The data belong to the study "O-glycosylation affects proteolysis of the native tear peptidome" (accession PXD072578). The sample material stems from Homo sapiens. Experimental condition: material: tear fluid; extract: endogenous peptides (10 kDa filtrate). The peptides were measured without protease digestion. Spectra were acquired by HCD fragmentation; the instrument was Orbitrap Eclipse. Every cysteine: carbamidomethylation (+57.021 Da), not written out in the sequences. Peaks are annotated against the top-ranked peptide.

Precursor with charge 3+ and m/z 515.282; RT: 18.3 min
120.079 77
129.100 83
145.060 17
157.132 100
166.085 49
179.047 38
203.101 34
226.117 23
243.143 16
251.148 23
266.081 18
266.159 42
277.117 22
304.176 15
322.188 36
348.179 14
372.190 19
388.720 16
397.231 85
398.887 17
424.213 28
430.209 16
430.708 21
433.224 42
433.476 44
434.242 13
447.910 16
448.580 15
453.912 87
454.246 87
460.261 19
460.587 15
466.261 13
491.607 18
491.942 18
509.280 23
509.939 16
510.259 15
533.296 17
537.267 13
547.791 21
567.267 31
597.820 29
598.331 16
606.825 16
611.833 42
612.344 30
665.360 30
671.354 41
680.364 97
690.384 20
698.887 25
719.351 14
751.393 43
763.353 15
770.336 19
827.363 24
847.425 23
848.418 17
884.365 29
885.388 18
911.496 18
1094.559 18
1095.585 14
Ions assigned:
120.079	imm F
157.132	a2
166.085	y1
277.117	y2-H2O
304.176	b3-H2O
322.188	b3
372.190	int. NKE
388.720	y6-NH3 2+
397.231	y6 2+
430.209	int. KWD
453.912	y10 3+
454.246	y10 3+ M+1
491.607	y11 3+
491.942	y11 3+ M+1
509.280	parent-H2O 3+
537.267	y4
547.791	y8 2+
567.267	int. HKWD
611.833	y9 2+
665.360	y5
671.354	y10-H2O 2+
680.364	y10 2+
751.393	b6
1094.559	y8
Proposed peptides:
  AIHKWDKKNKEF 99%
PTMs: none | Formula: C72H110N20O18 | Monoisotopic mass: 1542.8307 Da | Share of listed intensity explained: 52% | Bond coverage: 8 of 11 | Source protein: Secreted frizzled-related protein 1 (SFRP1, Q8N474) | Location: 283-294 | Organism: Homo sapiens | Measured neutral mass: 1542.824 Da | Residues whose order the peaks leave open: W5-D6, N9-E11